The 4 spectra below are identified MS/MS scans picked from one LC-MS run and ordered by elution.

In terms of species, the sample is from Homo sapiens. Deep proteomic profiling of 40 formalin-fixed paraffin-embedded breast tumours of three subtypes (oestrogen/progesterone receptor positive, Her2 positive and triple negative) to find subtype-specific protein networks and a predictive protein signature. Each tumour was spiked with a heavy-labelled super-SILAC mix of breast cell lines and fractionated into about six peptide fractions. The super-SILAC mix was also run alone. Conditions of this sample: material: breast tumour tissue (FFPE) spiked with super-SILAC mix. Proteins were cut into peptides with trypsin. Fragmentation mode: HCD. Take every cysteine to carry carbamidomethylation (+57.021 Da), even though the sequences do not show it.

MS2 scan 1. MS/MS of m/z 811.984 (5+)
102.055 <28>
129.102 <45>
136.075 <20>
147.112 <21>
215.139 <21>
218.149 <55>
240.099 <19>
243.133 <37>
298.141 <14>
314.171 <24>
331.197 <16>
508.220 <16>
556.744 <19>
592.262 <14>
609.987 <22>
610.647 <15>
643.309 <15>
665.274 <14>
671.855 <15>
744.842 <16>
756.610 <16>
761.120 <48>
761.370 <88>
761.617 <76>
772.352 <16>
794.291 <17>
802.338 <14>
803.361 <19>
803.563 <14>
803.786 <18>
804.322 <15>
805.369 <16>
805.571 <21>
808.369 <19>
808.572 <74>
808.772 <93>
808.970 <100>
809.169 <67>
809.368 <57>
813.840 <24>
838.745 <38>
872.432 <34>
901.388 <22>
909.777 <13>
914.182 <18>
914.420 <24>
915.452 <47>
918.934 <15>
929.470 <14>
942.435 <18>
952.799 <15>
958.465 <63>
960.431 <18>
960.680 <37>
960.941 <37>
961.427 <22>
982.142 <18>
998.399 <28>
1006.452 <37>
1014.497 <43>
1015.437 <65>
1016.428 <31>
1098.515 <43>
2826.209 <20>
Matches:
* [+42.0106]-SQKQEEENPAEETGEEKQDTQEKEGILPERAEEAK [strong, 90%]
Modifications: acetylation on the N-terminus
Annotation: 102.055 a1, 129.102 y1-H2O, 147.112 y1, 218.149 y2, 240.099 b2-H2O, 298.141 internal PAE, 508.220 b8++, 556.744 b9++, 592.262 b10++, 609.987 y16+++, 643.309 b5, 772.352 b6, 808.369 precursor-H2O^5, 808.572 precursor-NH3^5, 808.772 precursor-NH3^5 iso1, 808.970 precursor-NH3^5 iso2, 809.169 precursor-NH3^5 iso3, 838.745 y22+++, 872.432 y23+++, 901.388 b7, 915.452 y24+++, 929.470 y8, 958.465 y25+++, 982.142 y26+++, 998.399 b8-NH3, 1014.497 y27+++, 1015.437 b8, 2826.209 b24-H2O

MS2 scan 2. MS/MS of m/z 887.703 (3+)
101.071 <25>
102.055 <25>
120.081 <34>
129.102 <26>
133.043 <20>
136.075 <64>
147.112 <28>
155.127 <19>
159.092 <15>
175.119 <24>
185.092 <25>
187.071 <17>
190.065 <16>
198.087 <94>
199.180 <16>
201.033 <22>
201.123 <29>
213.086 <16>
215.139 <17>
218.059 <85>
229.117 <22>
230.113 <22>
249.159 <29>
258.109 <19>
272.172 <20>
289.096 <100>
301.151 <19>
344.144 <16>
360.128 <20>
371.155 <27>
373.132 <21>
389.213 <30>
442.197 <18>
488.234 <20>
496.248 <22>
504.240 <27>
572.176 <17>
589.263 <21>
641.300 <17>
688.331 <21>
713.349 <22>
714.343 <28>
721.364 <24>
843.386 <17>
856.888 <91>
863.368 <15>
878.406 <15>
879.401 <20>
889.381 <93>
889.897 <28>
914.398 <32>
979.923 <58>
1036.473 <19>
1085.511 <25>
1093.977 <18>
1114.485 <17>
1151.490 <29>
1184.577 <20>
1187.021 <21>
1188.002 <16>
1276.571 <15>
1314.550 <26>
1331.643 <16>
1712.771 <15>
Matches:
* GCAADDIMDPTSLAETQEDHN[+0.9840]GGQK [strong, 90%]
Modifications: deamidation on N21
Annotation: 101.071 imm. Q, 102.055 imm. E, 129.102 y1-H2O, 133.043 imm. C(cam), 147.112 y1, 190.065 a2, 218.059 b2, 258.109 internal AAD, 289.096 b3, 344.144 internal DDI, 373.132 internal QED, 389.213 y4, 504.240 y5, 572.176 b6-H2O, 641.300 y6, 856.888 y16++, 914.398 y17++, 979.923 y18++, 1036.473 y19++, 1093.977 y20++, 1151.490 y21++, 1314.550 y12, 1712.771 y16

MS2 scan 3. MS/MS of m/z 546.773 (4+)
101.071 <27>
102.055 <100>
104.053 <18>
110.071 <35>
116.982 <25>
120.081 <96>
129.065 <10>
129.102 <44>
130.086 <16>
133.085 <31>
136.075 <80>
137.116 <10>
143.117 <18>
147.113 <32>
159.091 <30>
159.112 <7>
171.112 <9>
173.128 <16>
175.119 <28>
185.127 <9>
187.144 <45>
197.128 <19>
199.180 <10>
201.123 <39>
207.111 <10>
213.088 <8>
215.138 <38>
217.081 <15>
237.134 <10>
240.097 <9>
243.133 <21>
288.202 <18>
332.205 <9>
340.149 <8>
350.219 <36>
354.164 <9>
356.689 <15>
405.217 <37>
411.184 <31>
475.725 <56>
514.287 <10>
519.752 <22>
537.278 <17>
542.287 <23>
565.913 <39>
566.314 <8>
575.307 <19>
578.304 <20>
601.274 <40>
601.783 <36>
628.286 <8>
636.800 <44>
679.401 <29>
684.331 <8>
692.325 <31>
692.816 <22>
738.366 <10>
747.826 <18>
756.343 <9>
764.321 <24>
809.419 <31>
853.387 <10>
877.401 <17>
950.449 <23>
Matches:
* EELGLIEQAYDNPHEALSR [strong, 90%]
Modifications: none
Annotation: 101.071 imm. Q, 102.055 a1, 110.071 imm. H, 136.075 imm. Y, 175.119 y1, 354.164 b3-H2O, 356.689 y6++, 405.217 y7++, 411.184 b4-H2O, 514.287 a5, 519.752 y9++, 542.287 b5, 575.307 y5, 601.274 y10++, 628.286 y11-NH3++, 636.800 y11++, 692.325 y12-NH3++, 756.343 y13-H2O++, 809.419 y7

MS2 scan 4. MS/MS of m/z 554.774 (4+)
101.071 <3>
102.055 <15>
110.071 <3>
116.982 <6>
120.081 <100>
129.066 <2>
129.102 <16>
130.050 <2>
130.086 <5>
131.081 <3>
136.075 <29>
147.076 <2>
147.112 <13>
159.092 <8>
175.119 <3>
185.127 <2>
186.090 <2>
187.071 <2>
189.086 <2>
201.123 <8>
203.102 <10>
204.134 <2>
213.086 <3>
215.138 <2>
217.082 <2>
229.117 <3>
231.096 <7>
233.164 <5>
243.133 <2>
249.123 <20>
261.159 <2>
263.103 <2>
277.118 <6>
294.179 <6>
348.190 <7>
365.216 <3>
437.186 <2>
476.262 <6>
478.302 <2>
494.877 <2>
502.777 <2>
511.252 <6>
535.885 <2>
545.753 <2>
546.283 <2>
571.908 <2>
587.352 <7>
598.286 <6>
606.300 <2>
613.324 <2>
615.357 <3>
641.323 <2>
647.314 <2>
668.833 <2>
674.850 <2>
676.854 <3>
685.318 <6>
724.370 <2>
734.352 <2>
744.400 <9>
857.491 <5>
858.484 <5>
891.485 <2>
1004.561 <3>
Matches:
* FETEKNN[+0.9840]GAGYFLEHLAFK [strong, 90%]
* FETEKN[+0.9840]NGAGYFLEHLAFK [very weak, 10%]
Modifications: deamidation on N7
Annotation under the best match: 101.071 internal GA-CO, 102.055 imm. E, 110.071 imm. H, 120.081 imm. F, 129.066 internal GA, 129.102 y1-H2O, 130.086 y1-NH3, 136.075 imm. Y, 147.112 y1, 185.127 internal LA, 203.102 internal ET-CO, 213.086 internal ET-H2O, 215.138 internal LE-CO, 231.096 internal ET, 233.164 internal FL-CO, 243.133 internal LE, 249.123 a2, 261.159 internal FL, 277.118 b2, 294.179 y2, 348.190 y3-NH3, 365.216 y3, 478.302 y4, 502.777 y8++, 615.357 y5, 647.314 y17+++, 676.854 y12++, 744.400 y6, 857.491 y7, 1004.561 y8